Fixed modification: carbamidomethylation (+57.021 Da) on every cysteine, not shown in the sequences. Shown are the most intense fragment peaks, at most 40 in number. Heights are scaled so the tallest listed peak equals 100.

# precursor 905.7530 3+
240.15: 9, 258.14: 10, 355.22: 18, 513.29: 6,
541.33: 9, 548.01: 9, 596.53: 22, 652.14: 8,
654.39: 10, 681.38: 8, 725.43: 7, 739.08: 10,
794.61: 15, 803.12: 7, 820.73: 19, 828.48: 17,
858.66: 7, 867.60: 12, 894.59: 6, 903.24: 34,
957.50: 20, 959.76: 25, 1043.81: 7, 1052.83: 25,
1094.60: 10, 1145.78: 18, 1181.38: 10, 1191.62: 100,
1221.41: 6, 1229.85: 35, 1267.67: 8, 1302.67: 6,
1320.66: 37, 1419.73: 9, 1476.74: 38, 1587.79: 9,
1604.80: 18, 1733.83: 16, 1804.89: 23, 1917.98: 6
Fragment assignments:
y6	681.38
y7 +F	828.48
y8 +E	957.50
y9 +H	1094.60
y9 2+	548.01
y10 +P	1191.62
y11 +E	1320.66
y12 +V	1419.73
y13 +G	1476.74
y13 2+	739.08
y14 +Q	1604.80
y14 2+	803.12
y15 +E	1733.83
y15 2+	867.60
y16 +A	1804.89
y16 2+	903.24
y17 +L	1917.98
y17 2+	959.76
y18 2+ +W	1052.83
y20 2+ +GE	1145.78
y21 2+ +A	1181.38
y22 2+ +P	1229.85
b2 +EQ	258.14
b3 +P	355.22
y11-H2O	1302.67
y14-NH3	1587.79
y15-H2O 2+	858.66
y18-H2O 2+	1043.81
b2-H2O	240.15
y10 2+ or y16-H2O 3+	596.53
Ranking:
1. EQPAGEWLAEQGVEPHEFNTYGAR [confident, 99%]
Modifications: none
Share of listed intensity explained: 86%
Bonds covered: 16 of 23
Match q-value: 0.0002
Observed mass: 2714.237 Da
Residues the ladder does not order: E1-Q2, G5-E6, N19-R24

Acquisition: Experimental condition: run type: fraction series; organism: Candidatus Nanohaloarchaeum antarcticus with Halorubrum lacusprofundi (enrichment co-culture); material: cells (whole cell protein extract); extract: SDS-PAGE gel slice, in-gel trypsin digest; fraction: gel slice 95-175 kDa. Proteolysis: trypsin. MS used: Orbitrap Fusion Lumos. MS2 resolution: low (0.5 m/z tolerance).